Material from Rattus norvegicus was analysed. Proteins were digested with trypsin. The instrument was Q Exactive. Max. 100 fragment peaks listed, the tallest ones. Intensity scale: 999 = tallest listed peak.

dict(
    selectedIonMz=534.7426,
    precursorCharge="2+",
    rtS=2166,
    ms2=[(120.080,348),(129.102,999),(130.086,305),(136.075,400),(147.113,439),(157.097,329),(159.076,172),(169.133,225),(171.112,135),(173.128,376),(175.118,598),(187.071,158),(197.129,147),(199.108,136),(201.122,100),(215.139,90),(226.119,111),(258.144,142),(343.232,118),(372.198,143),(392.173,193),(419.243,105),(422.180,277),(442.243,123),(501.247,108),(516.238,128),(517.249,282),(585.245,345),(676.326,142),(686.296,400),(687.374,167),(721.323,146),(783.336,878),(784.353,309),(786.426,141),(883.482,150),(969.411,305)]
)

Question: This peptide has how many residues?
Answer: A total of 9 residues.

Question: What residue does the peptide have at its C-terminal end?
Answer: R, that is, arginine.

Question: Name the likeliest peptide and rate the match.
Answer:
1. VGEPTYSC(+57.02)R - very strong, 99%

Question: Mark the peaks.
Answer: y1 175.118; y3 422.180; y4 585.245; y5 686.296; y6 783.336; y6^2+ 392.173; y8 969.411; b2 157.097; a2 129.102; a3 258.144; internal GE-28 159.076; internal PT-28 171.112; internal GE 187.071; internal PT 199.108; immonium Y 136.075

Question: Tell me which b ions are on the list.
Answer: b2.

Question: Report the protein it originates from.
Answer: E3 ubiquitin-protein ligase (Ubr2, D5MTH0), residues 105 to 113.

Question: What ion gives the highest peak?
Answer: The ion at m/z 129.102 is a2, corresponding to the first 2 residues (VG), charge 1+, minus CO.

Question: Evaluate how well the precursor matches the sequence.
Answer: From the calculated m/z, 534.7426, an error of 0.0 ppm follows.